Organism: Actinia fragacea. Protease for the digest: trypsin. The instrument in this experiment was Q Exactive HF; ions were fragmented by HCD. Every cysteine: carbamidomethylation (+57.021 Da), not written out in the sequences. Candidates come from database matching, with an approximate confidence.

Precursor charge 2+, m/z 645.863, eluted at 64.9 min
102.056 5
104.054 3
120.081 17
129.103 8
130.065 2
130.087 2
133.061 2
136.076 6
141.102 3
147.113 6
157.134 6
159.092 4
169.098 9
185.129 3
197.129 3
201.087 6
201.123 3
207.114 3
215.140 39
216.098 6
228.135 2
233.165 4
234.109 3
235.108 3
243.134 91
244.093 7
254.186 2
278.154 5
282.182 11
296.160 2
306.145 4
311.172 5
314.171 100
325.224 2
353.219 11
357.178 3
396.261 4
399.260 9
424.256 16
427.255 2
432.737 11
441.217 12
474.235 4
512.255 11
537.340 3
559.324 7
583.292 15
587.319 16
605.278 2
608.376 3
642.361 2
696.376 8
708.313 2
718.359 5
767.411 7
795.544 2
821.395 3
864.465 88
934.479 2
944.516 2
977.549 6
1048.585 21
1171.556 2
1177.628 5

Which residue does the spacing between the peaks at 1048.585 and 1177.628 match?
Gap: 129.043 | Match: glutamate (E) | Residue mass: 129.043

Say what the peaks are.
147.113 y(1) +K, 278.154 y(2) +M, 441.217 y(3) +Y, 512.255 y(4) +A, 583.292 y(5) +A, 696.376 y(6) +I, 767.411 y(7) +A, 864.465 y(8) +P, 432.737 y(8) 2+, 977.549 y(9) +L, 1048.585 y(10) +A, 1177.628 y(11) +E, 243.134 b(2) +IE, 314.171 b(3) +A, 427.255 b(4) +L, 129.103 y(1)-H2O, 130.087 y(1)-NH3, 296.160 b(3)-H2O, 215.140 a(2), 399.260 a(4), 141.102 internal PA-CO, 157.134 internal AL-CO, 169.098 internal PA, 185.129 internal AL, 201.087 internal EA, 207.114 internal AY-CO, 235.108 internal AY, 282.182 internal ALP, 306.145 internal AAY, 353.219 internal ALPA, 424.256 internal PAIAA, 587.319 internal PAIAAY, 102.056 imm. E, 104.054 imm. M, 136.076 imm. Y

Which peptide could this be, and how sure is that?
IEALPAIAAYMK (0.99)